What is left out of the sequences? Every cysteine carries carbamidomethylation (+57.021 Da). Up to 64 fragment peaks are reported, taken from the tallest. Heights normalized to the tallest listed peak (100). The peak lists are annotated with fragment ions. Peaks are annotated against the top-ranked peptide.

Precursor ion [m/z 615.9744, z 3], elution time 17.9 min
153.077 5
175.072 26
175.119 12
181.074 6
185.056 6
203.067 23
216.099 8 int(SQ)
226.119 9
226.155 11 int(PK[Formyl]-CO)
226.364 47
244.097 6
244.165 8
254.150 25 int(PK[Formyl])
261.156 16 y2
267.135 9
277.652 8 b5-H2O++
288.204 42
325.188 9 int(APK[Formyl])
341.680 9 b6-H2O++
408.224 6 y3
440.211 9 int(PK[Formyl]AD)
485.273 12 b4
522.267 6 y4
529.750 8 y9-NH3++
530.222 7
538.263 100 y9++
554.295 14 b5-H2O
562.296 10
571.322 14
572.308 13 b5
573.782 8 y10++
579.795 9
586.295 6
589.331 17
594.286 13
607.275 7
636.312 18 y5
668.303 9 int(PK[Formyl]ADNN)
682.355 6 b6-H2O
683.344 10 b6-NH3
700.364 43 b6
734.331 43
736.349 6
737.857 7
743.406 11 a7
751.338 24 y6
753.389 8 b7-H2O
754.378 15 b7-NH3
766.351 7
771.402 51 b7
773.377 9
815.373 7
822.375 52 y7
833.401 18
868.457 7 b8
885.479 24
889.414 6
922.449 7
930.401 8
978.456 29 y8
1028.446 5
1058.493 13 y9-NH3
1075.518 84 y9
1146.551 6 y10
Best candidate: KLNESQAPK[Formyl]ADNNFNK
Certainty: 0.90
Could also be: nothing close
PTMs: formylation on K9; Elemental formula: C78H124N24O28; Source protein: Immunoglobulin G-binding protein A (spa, P38507); Protein's organism: Staphylococcus aureus; Stretches of unproven order: K1-E4, N15-K16

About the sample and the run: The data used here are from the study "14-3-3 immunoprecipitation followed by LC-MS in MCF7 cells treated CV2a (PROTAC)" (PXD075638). The sample derives from Homo sapiens. The sample: strain: MCF7; material: cells; extract: pan-14-3-3 immunoprecipitation. The digest was prepared with trypsin. Instrument = Orbitrap Exploris 480; fragmentation = HCD.